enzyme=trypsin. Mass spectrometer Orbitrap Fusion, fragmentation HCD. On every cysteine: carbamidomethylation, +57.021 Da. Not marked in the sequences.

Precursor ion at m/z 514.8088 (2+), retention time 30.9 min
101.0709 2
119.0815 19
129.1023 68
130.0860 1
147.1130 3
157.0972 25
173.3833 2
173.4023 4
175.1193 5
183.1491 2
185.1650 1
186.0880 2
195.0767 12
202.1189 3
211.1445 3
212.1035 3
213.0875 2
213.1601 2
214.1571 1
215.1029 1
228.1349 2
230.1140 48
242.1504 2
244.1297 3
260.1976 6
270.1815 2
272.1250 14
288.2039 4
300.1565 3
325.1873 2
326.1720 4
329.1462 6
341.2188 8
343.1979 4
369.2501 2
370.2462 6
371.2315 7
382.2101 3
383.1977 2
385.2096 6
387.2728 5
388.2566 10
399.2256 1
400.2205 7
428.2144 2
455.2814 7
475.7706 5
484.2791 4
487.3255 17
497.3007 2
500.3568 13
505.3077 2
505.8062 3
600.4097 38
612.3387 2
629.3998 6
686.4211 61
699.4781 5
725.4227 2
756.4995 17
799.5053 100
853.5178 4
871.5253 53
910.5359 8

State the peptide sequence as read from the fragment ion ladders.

The precursor has m/z 514.8088 and charge 2+, which gives a neutral mass of 1027.603 Da.

Reading from the C-terminal end, the y series starts at water plus a proton (19.018):
y1 175.1193: +156.1015 = R
y2 288.2039: +113.0846 = L/I
y3 387.2728: +99.0689 = V
y4 500.3568: +113.0840 = L/I
y5 629.3998: +129.0430 = E
y6 686.4211: +57.0213 = G
y7 799.5053: +113.0842 = L/I
How far from the last y ion to MH+? 229.11 = a mass that would fit Q + T

b ladder (N-terminus first), start = proton (1.007):
b2 230.1140: +229.1067 = a mass that would fit Q + T
b3 343.1979: +113.0839 = L/I
b4 400.2205: +57.0226 = G

Reading, N- to C-terminus: (229.1067 Da)LGELVLR (unresolved stretches are given as masses). L is written for L/I.

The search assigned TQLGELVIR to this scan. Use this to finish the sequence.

229.1067 = TQ (calculated 229.106)
Its calculated mass is 1027.603 Da, and the precursor gives 1027.603.

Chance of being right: 99%
Ion assignments: 175.1193 (y1 +R) | 288.2039 (y2 +I) | 387.2728 (y3 +V) | 500.3568 (y4 +L) | 629.3998 (y5 +E) | 686.4211 (y6 +G) | 799.5053 (y7 +L) | 230.1140 (b2 +TQ) | 343.1979 (b3 +L) | 400.2205 (b4 +G) | 370.2462 (y3-NH3) | 910.5359 (y8-NH3) | 455.2814 (y8-H2O²⁺) | 212.1035 (b2-H2O) | 213.0875 (b2-NH3) | 325.1873 (b3-H2O) | 326.1720 (b3-NH3) | 382.2101 (b4-H2O) | 383.1977 (b4-NH3) | 202.1189 (a2) | 505.8062 (parent-H2O²⁺) | 185.1650 (internal LV-CO) | 213.1601 (internal LV) | 214.1571 (internal QL-CO) | 242.1504 (internal QL) | 300.1565 (internal LGE) | 399.2256 (internal GELV) | 428.2144 (internal QLGE) | 101.0709 (imm. Q)